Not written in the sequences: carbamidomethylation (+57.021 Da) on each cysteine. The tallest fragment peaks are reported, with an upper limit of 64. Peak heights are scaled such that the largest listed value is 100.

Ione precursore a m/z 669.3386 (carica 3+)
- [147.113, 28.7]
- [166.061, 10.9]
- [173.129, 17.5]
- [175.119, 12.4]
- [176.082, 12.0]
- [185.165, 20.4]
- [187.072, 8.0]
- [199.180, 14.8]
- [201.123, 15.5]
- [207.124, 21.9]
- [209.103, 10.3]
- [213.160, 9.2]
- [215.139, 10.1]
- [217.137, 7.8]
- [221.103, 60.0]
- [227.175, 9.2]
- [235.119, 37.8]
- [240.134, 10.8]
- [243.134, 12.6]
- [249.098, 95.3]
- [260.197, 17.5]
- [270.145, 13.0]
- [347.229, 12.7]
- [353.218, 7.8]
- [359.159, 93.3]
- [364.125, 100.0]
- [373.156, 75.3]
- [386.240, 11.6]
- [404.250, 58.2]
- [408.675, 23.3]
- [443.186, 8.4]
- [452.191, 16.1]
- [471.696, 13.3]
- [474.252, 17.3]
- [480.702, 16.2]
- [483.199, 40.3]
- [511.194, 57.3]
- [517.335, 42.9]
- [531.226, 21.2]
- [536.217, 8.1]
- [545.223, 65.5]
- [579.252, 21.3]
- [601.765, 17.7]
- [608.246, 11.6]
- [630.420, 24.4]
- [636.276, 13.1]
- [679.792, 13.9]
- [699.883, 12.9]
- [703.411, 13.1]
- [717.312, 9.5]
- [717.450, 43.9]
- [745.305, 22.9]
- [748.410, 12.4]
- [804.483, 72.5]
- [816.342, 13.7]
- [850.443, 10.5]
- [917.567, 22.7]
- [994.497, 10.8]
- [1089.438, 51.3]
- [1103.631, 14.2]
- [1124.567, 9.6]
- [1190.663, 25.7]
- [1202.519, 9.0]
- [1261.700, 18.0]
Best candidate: (pyro)-QHDFPHASGELSSLIGSIK
Probability correct: 0.99
Alternative assignments: n/a
Formula: C89H136N24O29; Calculated monoisotopic mass: 2004.9905 Da; Intensity explained: 83%; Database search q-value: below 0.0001; Source protein: Fructose-1,6-bisphosphatase class 1 (fbp, B6EPV3); Protein positions: 15-33; Taxon: Aliivibrio salmonicida; Precursor neutral mass: 2004.994 Da; Residues whose order the peaks leave open: Q1-H2
Peak identities:
- b(3), 364.125
- b(2), 249.098
- b(6)^2, 373.156
- y(8), 804.483
- b(10)^2, 545.223
- a(2), 221.103
- y(4), 404.250
- b(4), 511.194
- b(10), 1089.438
- y(7), 717.450
- y(5), 517.335
- a(4), 483.199
- int PH, 235.119
- y(1), 147.113
- y(12), 1190.663
- y(6), 630.420
- b(7)^2, 408.675
- b(6), 745.305
- y(9), 917.567
- int PH-28, 207.124
- int PHASGE, 579.252
- y(13), 1261.700
- b(11)^2, 601.765
- int LS-28, 173.129
- y(2), 260.197
- b(9)^2, 480.702
- b(8)^2, 452.191
- int LS, 201.123
- int LI-28, 199.180
- y(11), 1103.631
- b(13)-18^2, 679.792
- b(7), 816.342
- b(9)-18^2, 471.696
- b(12)-18^2, 636.276
- y(14)^2, 699.883
- y(3), 347.229
- int EL, 243.134
- y(15)^2, 748.410
- y(4)-18, 386.240
- b(5), 608.246
- int HA, 209.103
- int EL-28, 215.139
- a(6), 717.312
- int LI, 227.175
- b(11), 1202.519
- b(8)-18^2, 443.186
- b(10)-18^2, 536.217
- int GE, 187.072

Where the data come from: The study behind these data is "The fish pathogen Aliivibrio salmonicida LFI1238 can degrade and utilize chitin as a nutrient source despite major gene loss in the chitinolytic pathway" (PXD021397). Source species: Aliivibrio salmonicida LFI1238. The sample: strain: LFI1238; medium: minimal medium with 1% beta-chitin as sole carbon source; time: mid-exponential phase. Digestion of the proteins employed trypsin. MS/MS on Q Exactive, fragmentation by HCD.